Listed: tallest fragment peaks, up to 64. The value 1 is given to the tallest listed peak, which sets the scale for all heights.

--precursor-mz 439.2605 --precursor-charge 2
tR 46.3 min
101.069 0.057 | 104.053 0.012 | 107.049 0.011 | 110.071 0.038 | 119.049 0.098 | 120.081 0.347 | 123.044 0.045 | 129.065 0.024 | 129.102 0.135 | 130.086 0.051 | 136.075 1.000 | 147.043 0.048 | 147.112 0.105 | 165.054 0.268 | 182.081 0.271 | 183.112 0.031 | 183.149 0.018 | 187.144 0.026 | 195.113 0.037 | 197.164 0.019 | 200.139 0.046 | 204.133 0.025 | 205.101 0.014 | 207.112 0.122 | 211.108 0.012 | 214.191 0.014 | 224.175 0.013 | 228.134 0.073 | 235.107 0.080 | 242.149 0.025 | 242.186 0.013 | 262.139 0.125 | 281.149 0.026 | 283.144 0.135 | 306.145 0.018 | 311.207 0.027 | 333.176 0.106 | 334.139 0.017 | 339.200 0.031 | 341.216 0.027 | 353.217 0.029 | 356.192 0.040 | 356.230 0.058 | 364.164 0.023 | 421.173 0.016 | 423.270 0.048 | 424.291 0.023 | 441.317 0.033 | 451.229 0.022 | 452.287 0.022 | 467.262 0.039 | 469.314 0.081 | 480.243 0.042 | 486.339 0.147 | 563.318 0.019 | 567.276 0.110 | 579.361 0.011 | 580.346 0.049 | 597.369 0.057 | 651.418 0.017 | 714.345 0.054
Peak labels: 101.069: a1, 120.081: Imm-F, 129.102: y1-H2O, 130.086: y1-NH3, 147.112: y1, 200.139: a2, 211.108: b2-NH3, 228.134: b2, 341.216: b3, 441.317: a4, 452.287: b4-NH3, 469.314: b4
Likeliest peptide: QVLKDFK (0.80); else other (0.20)
Probably mixed in: YFSFADK (2+), giving 262.139: y2, 333.176: y3, 480.243: y4, 567.276: y5, 714.345: y6

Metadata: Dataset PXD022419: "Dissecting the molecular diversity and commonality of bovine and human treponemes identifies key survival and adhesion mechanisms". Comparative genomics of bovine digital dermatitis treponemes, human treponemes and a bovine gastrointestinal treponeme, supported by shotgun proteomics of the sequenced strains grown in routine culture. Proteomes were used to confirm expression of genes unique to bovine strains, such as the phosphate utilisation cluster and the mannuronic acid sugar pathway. Recorded for this sample: material: cell pellet. Digestion of the proteins employed trypsin. Recorded on Q Exactive.